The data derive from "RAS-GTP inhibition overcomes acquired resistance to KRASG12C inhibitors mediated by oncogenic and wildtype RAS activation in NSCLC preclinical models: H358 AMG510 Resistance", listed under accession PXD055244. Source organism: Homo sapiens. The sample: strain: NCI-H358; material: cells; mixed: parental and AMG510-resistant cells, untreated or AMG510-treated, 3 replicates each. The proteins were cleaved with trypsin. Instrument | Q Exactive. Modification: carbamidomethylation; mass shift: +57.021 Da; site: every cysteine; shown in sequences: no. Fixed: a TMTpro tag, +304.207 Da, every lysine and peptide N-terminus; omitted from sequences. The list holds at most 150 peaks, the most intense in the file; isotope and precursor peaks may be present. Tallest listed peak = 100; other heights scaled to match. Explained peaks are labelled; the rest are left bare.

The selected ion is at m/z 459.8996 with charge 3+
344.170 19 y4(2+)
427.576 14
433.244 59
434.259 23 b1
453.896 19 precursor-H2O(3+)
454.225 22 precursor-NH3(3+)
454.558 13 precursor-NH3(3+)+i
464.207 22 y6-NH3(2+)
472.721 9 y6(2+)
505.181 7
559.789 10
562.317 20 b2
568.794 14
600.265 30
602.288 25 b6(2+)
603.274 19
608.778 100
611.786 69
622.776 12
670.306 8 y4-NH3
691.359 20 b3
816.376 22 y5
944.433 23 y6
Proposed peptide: EQEY[+79.9663]IRR
Confidence: 95%
Alternative assignments: none close
Elemental formula: C50[13C]7H94N15[15N]2O20P
Calculated mass: 1376.6774 Da
Precursor error: -0.3 ppm
Share of listed intensity explained: 42%
Bonds covered: 4 of 6
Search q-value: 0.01
Measured neutral mass: 1376.677 Da
Stretches of unproven order: Y4-R6